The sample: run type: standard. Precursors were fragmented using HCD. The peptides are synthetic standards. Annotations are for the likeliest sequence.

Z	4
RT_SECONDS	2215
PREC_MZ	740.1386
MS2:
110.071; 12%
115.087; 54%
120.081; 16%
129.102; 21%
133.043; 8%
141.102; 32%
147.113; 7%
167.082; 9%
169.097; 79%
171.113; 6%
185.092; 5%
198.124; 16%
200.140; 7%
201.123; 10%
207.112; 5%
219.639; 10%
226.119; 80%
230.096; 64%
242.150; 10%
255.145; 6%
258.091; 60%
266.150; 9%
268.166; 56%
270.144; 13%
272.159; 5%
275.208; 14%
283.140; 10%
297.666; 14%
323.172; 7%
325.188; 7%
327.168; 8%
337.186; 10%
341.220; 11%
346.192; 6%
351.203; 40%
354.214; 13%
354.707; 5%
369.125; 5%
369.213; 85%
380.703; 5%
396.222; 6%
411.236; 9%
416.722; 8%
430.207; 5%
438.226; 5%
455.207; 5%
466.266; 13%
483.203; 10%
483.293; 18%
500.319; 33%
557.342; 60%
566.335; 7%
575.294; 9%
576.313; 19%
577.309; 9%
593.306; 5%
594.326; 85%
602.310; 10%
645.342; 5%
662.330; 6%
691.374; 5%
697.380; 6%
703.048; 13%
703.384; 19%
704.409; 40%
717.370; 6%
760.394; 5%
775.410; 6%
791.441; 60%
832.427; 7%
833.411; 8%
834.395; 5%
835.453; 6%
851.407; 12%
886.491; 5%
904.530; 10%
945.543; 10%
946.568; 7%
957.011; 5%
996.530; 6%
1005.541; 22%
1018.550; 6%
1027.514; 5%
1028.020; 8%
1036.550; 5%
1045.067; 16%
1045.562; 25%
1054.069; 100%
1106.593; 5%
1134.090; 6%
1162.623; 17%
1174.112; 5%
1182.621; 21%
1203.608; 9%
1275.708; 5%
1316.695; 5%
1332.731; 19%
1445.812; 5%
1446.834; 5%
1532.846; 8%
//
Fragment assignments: [(147.113, "y1+ +K"), (275.208, "y2+ +K"), (500.319, "y5+ +PGA"), (557.342, "y6+ +G"), (704.409, "y7+ +F"), (791.441, "y8+ +S"), (396.222, "y8++"), (904.530, "y9+ +L"), (1162.623, "y12+ +GSN"), (1275.708, "y13+ +L"), (1332.731, "y14+ +G"), (1445.812, "y15+ +L"), (1532.846, "y16+ +S"), (835.453, "y17++ +H"), (957.011, "y20++ +AAT"), (1005.541, "y21++ +P"), (1054.069, "y22++ +P"), (703.048, "y22+++"), (1134.090, "y23++ +C(cam)"), (1182.621, "y24++ +P"), (169.097, "b2+ +PA"), (268.166, "b3+ +V"), (369.213, "b4+ +T"), (466.266, "b5+ +P"), (594.326, "b6+ +Q"), (691.374, "b7+ +P"), (851.407, "b8+ +C(cam)"), (1027.514, "b21++"), (129.102, "y1-H2O+"), (483.293, "y5-NH3+"), (242.150, "y5-NH3++"), (996.530, "y21-H2O++"), (1045.067, "y22-H2O++"), (1045.562, "y22-NH3++"), (351.203, "b4-H2O+"), (576.313, "b6-H2O+"), (141.102, "a2+"), (341.220, "a4+"), (171.113, "internal AV"), (198.124, "internal PQ-CO"), (200.140, "internal AK"), (201.123, "internal VT"), (226.119, "internal PQ"), (230.096, "internal PC(cam)-CO"), (258.091, "internal PC(cam)"), (266.150, "internal PPA"), (272.159, "internal AVT"), (283.140, "internal GPGA"), (323.172, "internal PQP"), (327.168, "internal TPQ"), (337.186, "internal PPAA"), (354.214, "internal PGAK"), (483.203, "internal PQPC(cam)"), (575.294, "internal PPAATH"), (110.071, "H immonium"), (120.081, "F immonium"), (133.043, "C(cam) immonium"), (703.384, "y22+++ isotope"), (1028.020, "b21++ isotope")]
Putative IDs:
* PAVTPQPC(cam)PPAATHSLGLGSNLSFGPGAKK: secure, 99%
PTMs: carbamidomethylation on C8
Chemical formula: C131H209N37O39S
Monoisotopic mass: 2956.5229 Da
Backbone bonds with an ion: 22 of 29
Precursor neutral mass: 2956.525 Da
Order not fixed by the main ion series: P1-A2, A11-T13, G19-N21, P26-A28